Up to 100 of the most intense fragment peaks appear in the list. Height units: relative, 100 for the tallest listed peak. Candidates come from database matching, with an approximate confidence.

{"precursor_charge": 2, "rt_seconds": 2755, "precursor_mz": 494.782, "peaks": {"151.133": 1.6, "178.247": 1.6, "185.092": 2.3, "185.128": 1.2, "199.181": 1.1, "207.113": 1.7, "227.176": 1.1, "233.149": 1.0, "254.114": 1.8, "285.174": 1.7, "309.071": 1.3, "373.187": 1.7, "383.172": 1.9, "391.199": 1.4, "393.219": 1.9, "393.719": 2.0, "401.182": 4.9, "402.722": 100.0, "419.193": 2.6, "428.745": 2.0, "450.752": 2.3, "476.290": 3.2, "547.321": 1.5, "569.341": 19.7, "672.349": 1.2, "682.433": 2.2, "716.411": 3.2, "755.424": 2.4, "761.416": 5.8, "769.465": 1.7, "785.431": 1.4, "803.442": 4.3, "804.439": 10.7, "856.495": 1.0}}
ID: AIPGFTINR (long shot)
Measured neutral mass: 987.549 Da
Fragment assignments: 185.128 b2; 393.719 y7-H2O^2+; 402.722 y7^2+; 450.752 y8-NH3^2+; 804.439 y7
Further peaks fit a co-eluting peptide: SPSFPRPSL, 2+, precursor 494.27. Ions: 185.092 b2; 419.193 b4; 569.341 y5; 672.349 b6; 716.411 y6; 803.442 y7

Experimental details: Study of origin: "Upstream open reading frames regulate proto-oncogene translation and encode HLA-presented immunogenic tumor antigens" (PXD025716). Taxonomy: Homo sapiens. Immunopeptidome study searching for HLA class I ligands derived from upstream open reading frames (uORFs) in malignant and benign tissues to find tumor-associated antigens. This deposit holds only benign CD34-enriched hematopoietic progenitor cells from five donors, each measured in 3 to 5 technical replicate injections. Sample conditions: material: CD34-enriched hematopoietic progenitor cells from mobilized blood; clinical group: benign (no hematological malignancy); extract: HLA class I peptides (W6/32 immunoaffinity); method: nano-LC-MS/MS, Orbitrap Fusion Lumos, CID, positive. These peptides were analyzed without prior protease digestion. The method of fragmentation was CID.